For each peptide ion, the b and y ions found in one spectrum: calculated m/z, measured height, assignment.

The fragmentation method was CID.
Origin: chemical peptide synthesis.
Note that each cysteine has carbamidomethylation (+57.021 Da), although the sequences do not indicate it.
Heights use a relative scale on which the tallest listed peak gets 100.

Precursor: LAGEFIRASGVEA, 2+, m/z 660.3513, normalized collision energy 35
	219.098|9 y2
	242.150|1 b3
	318.166|2 y3
	371.193|7 b4
	375.187|7 y4
	462.219|5 y5
	473.261|2 b9^2
	475.259|1 y9^2
	501.772|4 b10^2
	518.261|7 b5
	533.257|7 y6
	539.780|2 y10^2
	551.306|30 b11^2
	568.291|9 y11^2
	603.809|11 y12^2
	615.828|100 b12^2
	631.345|16 b6
	689.358|26 y7
	787.446|16 b7
	802.442|16 y8
	858.483|17 b8
	945.515|41 b9
	949.510|23 y9
	1002.537|11 b10
	1078.553|2 y10
	1101.605|72 b11
	1135.574|13 y11

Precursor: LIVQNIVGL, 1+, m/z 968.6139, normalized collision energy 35
	326.244|3 b3
	454.302|15 b4
	515.319|4 y5
	568.345|24 b5
	643.377|12 y6
	681.429|87 b6
	742.446|11 y7
	780.498|100 b7
	837.519|41 b8
	855.530|5 y8

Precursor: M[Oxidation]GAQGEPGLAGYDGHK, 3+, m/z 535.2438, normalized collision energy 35
	205.064|14 b2
	276.101|14 b3
	310.145|2 y5^2
	338.656|10 y6^2
	341.193|7 y3
	374.175|22 y7^2
	404.160|12 b4
	430.717|6 y8^2
	456.220|12 y4
	461.181|3 b5
	507.754|100 y10^2
	572.275|9 y11^2
	590.224|19 b6
	600.786|64 y12^2
	619.283|10 y5
	664.815|56 y13^2
	676.305|60 y6
	700.334|22 y14^2
	728.844|14 y15^2
	729.309|16 b15^2
	744.298|40 b8
	747.342|50 y7
	857.382|17 b9
	860.426|3 y8
	917.448|3 y9
	928.419|2 b10
	985.441|2 b11
	1014.500|9 y10